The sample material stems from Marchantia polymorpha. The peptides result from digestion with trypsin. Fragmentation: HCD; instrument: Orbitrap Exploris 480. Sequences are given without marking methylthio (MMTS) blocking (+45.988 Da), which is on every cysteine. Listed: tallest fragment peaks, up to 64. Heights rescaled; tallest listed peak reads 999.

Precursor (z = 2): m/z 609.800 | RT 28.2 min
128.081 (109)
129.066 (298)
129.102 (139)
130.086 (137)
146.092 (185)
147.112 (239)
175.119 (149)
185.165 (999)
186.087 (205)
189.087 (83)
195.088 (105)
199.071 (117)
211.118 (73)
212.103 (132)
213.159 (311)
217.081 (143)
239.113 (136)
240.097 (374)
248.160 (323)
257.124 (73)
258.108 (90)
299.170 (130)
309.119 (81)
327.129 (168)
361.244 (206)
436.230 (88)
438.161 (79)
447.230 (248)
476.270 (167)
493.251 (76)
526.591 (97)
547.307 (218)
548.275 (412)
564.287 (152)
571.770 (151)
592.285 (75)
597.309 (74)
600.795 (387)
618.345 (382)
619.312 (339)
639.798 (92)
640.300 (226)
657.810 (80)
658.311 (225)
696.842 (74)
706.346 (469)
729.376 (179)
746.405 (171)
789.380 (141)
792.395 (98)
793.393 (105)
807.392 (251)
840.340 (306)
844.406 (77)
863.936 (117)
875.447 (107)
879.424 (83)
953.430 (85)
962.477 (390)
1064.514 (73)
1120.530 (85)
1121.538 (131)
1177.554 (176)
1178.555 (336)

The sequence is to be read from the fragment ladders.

A neutral mass of 1217.585 Da follows from the precursor at m/z 609.800 with charge 2+.

y series | from C-terminus | start H2O + H+ (19.018):
y1 147.112: +128.094 = K
y2 248.160: +101.048 = T
y3 361.244: +113.084 = L/I
y4 476.270: +115.026 = D
y5 547.307: +71.037 = A
y6 618.345: +71.038 = A
y7 746.405: +128.060 = Q
y8 875.447: +129.042 = E
y9 962.477: +87.030 = S
Delta (MH+ - last y): 256.12 = maybe Q + Q

The steps fix [256.12]SEQAADLTK, where a mass stands for residues that they leave open. L stands for leucine or isoleucine, which have the same mass.

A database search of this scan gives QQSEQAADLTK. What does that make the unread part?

256.12 Da is QQ, whose residues add up to 256.117.
Peptide mass: 1217.589 Da (calculated).

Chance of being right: 99%
What each peak is:
129.102: y1-H2O+
130.086: y1-NH3+
147.112: y1+
239.113: b2-H2O+
240.097: b2-NH3+
248.160: y2+
257.124: b2+
258.108: int(AAD)
327.129: b3-NH3+
361.244: y3+
476.270: y4+
547.307: y5+
600.795: parent-H2O++
618.345: y6+
729.376: y7-NH3+
746.405: y7+
840.340: b8-H2O+
875.447: y8+
953.430: b9-H2O+
962.477: y9+